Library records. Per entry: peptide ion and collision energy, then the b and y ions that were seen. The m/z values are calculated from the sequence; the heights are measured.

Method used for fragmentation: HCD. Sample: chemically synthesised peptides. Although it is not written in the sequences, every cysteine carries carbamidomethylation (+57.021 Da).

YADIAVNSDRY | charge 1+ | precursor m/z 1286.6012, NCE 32
338.182 0.58 [y2+]
350.135 0.20 [b3+]
463.219 0.06 [b4+]
534.256 0.12 [b5+]
540.241 0.08 [y4+]
633.324 0.08 [b6+]
654.284 0.05 [y5+]
753.353 0.06 [y6+]
824.390 0.05 [y7+]
937.474 1.00 [y8+]
1052.501 0.08 [y9+]
1105.527 0.13 [b10+]
1123.538 0.90 [y10+]

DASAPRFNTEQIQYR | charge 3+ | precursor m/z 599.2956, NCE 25
175.119 0.02 [y1+]
187.071 0.28 [b2+]
233.624 0.01 [y3++]
274.103 0.12 [b3+]
290.166 0.02 [y4++]
299.651 0.01 [b6++]
338.182 0.04 [y2+]
345.140 0.04 [b4+]
354.195 0.02 [y5++]
373.185 0.01 [b7++]
418.717 0.01 [y6++]
430.206 0.01 [b8++]
466.241 0.12 [y3+]
469.241 0.01 [y7++]
480.730 0.02 [b9++]
526.262 0.01 [y8++]
545.252 0.02 [b10++]
579.325 0.14 [y4+]
609.281 0.02 [b11++]
665.823 0.01 [b12++]
677.847 0.01 [y10++]
707.383 0.22 [y5+]
726.373 0.81 [y11++]
745.363 0.04 [b7+]
761.892 0.27 [y12++]
805.408 1.00 [y13++]
811.384 0.01 [b14++]
836.426 0.04 [y6+]
840.926 0.01 [y14++]
859.406 0.02 [b8+]
937.474 0.01 [y7+]
960.453 0.02 [b9+]
1089.496 0.02 [b10+]
1217.555 0.01 [b11+]

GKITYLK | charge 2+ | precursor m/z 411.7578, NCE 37
147.113 1.00 [y1+]
186.124 0.59 [b2+]
260.197 0.72 [y2+]
299.208 0.16 [b3+]
423.260 0.30 [y3+]
524.308 0.30 [y4+]
637.392 0.19 [y5+]

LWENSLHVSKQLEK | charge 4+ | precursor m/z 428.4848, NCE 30
147.113 0.76 [y1+]
259.153 0.05 [y4++]
276.155 0.27 [y2+]
300.171 0.36 [b2+]
323.522 0.10 [y8+++]
366.716 0.12 [y6++]
389.239 0.32 [y3+]
416.250 0.28 [y7++]
428.242 0.79 [y11+++]
484.780 1.00 [y8++]
517.298 0.26 [y4+]
522.275 0.35 [b13+++]
533.283 0.07 [y13+++]
541.322 0.25 [y9++]
584.838 0.66 [y10++]
641.859 0.68 [y11++]
645.393 0.16 [y5+]
706.381 0.90 [y12++]
732.425 0.71 [y6+]
831.493 0.51 [y7+]
968.552 0.23 [y8+]

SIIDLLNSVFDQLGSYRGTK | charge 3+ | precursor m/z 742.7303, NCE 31
147.113 0.09 [y1+]
201.123 0.59 [b2+]
314.207 0.08 [b3+]
429.234 0.39 [b4+]
542.318 0.10 [b5+]
636.323 0.21 [y11++]
685.857 0.24 [y12++]
729.373 0.53 [y13++]
768.400 0.38 [y7+]
786.394 0.79 [y14++]
842.936 0.85 [y15++]
881.484 0.22 [y8+]
899.478 0.63 [y16++]
956.992 1.00 [y17++]
1009.543 0.18 [y9+]
1013.534 0.62 [y18++]
1124.569 0.18 [y10+]
1271.638 0.32 [y11+]